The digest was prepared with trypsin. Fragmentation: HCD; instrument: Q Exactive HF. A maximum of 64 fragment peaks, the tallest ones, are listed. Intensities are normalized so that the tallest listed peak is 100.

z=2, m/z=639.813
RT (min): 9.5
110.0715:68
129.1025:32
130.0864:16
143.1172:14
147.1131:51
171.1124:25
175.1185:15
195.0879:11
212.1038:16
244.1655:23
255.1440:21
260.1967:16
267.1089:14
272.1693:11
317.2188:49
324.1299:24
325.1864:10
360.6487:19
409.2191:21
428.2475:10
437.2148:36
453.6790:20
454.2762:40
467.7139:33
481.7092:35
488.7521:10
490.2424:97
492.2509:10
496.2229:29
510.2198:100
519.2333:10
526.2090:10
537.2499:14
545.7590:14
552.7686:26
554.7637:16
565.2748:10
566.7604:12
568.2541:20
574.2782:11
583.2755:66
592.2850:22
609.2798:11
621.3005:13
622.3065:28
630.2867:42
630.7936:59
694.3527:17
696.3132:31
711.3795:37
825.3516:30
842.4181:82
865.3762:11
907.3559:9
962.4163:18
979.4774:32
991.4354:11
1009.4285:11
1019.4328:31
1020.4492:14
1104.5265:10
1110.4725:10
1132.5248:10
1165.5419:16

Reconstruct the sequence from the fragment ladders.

The precursor sits at m/z 639.813 with charge 2+, so the neutral mass is 1277.611 Da.

y ions read from the C-terminal end; the starting point is water plus a proton (19.018):
y1 147.1131: +128.0953 = K
y2 260.1967: +113.0836 = L/I
y3 317.2188: +57.0221 = G
y4 454.2762: +137.0574 = H
y6 711.3795: +257.1033 = maybe A + W, or C(+57.02) + P, or E + Q; order not shown
y7 842.4181: +131.0386 = M
y8 979.4774: +137.0593 = H
y? 1165.5419: +186.0645 = maybe W, or A + D, or E + G; order not shown
From the last y ion to the whole peptide (MH+): 113.08 = L/I

b series read N-terminus first; origin at a proton (1.007):
b2 171.1124: +170.1051 = maybe A + V, or G + L/I; order not shown
b4 437.2148: +266.1024 = maybe E + H; order not shown
b5 568.2541: +131.0393 = M
b6 696.3132: +128.0591 = Q
b7 825.3516: +129.0384 = E
b8 962.4163: +137.0647 = H
b9 1019.4328: +57.0165 = G
b10 1132.5248: +113.0920 = L/I
Step from the final b ion to the whole peptide (MH+ - H2O): 128.08 = K

Between the cleavages of b 171.1124 and y 1165.5419, by the precursor mass: 57.03 = G
Between the cleavages of b 171.1124 and y 979.4774, by the precursor mass: 129.04 = E

IGEHMQEHGIK is the matched peptide, and its calculated mass is 1277.619 Da. These steps cannot tell L from I.

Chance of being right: 0.99
Explained peaks:
imm. H	110.07
y1-H2O	129.10
y1-NH3	130.09
a2	143.12
y1	147.11
b2	171.11
internal HG	195.09
y2	260.20
internal EH	267.11
y3	317.22
internal GEH	324.13
a4	409.22
b4	437.21
y4	454.28
b8++	481.71
y8++	490.24
b9++	510.22
internal EHMQ	526.21
y9-H2O++	545.76
y9++	554.76
b10++	566.76
b5	568.25
y10++	583.28
y6-NH3	694.35
b6	696.31
y6	711.38
b7	825.35
y7	842.42
b8	962.42
y8	979.48
a9	991.44
b9	1019.43
a10	1104.53
b10	1132.52
y10	1165.54